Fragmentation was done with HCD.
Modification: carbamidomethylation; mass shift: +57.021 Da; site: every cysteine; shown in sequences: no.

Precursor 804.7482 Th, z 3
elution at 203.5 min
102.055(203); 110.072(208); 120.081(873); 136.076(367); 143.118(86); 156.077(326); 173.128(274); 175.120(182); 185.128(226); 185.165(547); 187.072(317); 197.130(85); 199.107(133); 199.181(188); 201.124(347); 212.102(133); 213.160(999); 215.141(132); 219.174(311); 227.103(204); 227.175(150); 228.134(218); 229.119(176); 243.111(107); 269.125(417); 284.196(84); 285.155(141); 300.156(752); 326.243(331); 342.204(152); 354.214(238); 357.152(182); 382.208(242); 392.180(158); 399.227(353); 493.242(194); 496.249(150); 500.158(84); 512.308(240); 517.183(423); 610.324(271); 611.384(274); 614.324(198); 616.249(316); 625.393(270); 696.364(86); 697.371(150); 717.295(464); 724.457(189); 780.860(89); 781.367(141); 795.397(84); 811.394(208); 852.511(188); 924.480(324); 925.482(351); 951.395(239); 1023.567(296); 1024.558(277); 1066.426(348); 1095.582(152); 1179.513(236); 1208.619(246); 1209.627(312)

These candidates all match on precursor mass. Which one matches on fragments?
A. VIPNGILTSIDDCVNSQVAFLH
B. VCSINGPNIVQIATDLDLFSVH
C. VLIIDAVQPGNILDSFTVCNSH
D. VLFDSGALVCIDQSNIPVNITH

C; VLIIDAVQPGNILDSFTVCNSH. In terms of matched b and y ions, the counts are 2 for A, 1 for B, 15 for C and 2 for D.

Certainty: 99%
Marked peaks:
156.08  y1
243.11  y2
357.15  y3
517.18  y4
616.25  y5
717.30  y6
951.40  y8
1066.43  y9
1179.51  y10
780.86  y14^2
213.16  b2
326.24  b3
625.39  b6
724.46  b7
852.51  b8
500.16  y4-NH3
185.17  a2
269.13  int(PGN)
285.16  int(GNI)
300.16  int(IDA)
342.20  int(IID)
382.21  int(VQPG)
399.23  int(IDAV)
110.07  Imm-H
120.08  Imm-F
781.37  y14^2 iso1